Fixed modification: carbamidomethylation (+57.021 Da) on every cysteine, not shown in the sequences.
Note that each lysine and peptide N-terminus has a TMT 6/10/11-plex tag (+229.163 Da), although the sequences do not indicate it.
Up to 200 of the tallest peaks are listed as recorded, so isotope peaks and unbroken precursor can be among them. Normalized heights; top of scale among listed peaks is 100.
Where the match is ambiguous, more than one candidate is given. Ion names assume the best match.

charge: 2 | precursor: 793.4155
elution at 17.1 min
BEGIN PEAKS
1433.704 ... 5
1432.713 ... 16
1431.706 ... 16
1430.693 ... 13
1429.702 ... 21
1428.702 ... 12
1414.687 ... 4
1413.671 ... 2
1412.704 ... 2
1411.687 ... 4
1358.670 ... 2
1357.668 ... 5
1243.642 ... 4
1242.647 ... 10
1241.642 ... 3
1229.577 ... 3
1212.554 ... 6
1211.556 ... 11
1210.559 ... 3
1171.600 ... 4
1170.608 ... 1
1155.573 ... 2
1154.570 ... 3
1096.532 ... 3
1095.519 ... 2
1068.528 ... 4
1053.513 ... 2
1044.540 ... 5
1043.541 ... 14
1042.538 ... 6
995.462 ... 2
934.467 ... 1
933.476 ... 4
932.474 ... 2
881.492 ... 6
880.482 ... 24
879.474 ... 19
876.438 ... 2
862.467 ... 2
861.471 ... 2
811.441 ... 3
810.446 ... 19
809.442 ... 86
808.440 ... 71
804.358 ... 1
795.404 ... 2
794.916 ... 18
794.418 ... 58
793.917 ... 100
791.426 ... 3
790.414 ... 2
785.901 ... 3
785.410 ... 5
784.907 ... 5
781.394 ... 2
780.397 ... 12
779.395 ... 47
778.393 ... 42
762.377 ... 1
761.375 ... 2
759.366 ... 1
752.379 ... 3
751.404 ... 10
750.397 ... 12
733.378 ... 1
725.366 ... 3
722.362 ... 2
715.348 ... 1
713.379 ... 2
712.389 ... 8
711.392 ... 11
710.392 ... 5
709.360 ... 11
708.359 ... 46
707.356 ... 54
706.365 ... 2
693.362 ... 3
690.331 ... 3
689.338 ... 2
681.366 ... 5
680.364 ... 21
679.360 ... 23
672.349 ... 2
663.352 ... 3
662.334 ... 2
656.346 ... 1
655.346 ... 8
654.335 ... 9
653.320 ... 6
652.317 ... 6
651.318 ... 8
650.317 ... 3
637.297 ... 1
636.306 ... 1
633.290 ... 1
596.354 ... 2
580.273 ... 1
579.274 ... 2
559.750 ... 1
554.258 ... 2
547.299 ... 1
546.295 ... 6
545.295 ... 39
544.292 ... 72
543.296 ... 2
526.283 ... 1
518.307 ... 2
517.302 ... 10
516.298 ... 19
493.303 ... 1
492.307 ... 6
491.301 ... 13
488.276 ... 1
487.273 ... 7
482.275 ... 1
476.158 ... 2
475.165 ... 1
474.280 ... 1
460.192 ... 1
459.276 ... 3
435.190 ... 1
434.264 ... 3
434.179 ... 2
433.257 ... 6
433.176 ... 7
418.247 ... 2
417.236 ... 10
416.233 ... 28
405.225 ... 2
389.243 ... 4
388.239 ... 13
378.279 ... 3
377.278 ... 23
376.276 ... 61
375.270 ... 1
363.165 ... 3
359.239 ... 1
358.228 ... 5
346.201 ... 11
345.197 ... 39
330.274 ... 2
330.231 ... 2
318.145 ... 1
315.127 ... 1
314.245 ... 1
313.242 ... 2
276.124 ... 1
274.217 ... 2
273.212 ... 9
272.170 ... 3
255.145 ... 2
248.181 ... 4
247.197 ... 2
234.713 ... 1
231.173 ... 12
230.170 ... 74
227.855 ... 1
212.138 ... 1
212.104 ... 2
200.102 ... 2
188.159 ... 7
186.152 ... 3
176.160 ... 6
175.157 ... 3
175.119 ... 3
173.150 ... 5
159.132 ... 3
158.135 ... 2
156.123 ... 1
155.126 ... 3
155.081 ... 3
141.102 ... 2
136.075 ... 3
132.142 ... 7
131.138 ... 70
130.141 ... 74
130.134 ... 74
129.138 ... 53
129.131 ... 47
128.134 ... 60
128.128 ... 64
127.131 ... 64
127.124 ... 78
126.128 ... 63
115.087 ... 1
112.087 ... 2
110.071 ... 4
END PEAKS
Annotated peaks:
y(1)	376.276
y(2)	491.301
y(4)	711.392
y(5)	808.440
y(6)	879.474
y(7)	1042.538
y(8)	1170.608
y(9)	1241.642
b(1)	345.197
b(2)	416.233
b(3)	544.292
b(4)	707.356
b(5)	778.393
b(7)	932.474
b(8)	1095.519
b(9)	1210.559
y(2)-NH3	474.280
y(6)-H2O	861.471
b(3)-H2O	526.283
b(4)-H2O	689.338
b(4)-NH3	690.331
b(5)-NH3	761.375
a(2)	388.239
a(3)	516.298
a(4)	679.360
a(5)	750.397
precursor-NH3++	784.907
int. PG	155.081
int. AQ	200.102
int. PGY	318.145
int. AQY	363.165
immonium Y	136.075
intact tag	230.170
reporter	126.128
reporter	127.124
reporter	127.131
reporter	128.128
reporter	128.134
reporter	129.131
reporter	129.138
reporter	130.134
reporter	130.141
reporter	131.138
reporter M+1	132.142
intact tag M+1	231.173
b(1) M+1	346.201
y(1) M+1	377.278
y(1) M+2	378.279
a(2) M+1	389.243
b(2) M+1	417.236
y(2) M+1	492.307
a(3) M+1	517.302
a(3) M+2	518.307
b(3) M+1	545.295
b(3) M+2	546.295
b(3) M+3	547.299
b(4) M+1	708.359
b(4) M+2	709.360
y(4) M+1	712.389
a(5) M+1	751.404
b(5)-NH3 M+1	762.377
precursor-NH3++ M+1	785.410
Leading candidate: DAQYAPGYDK, confident, 99%
Molecular formula: C66[13C]8H110N14[15N]2O22
Calculated mass: 1584.8190 Da
Intensity explained: 64%
Protein: Complement factor B (CFB, P00751)
Organism: Homo sapiens

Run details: Taxonomy: Homo sapiens. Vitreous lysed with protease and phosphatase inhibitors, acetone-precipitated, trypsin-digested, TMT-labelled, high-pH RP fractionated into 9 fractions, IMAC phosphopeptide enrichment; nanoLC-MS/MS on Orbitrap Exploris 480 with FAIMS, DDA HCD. Sample conditions: material: vitreous humor. Proteins were proteolysed with trypsin. Mass spectrometer Orbitrap Exploris 480, fragmentation HCD.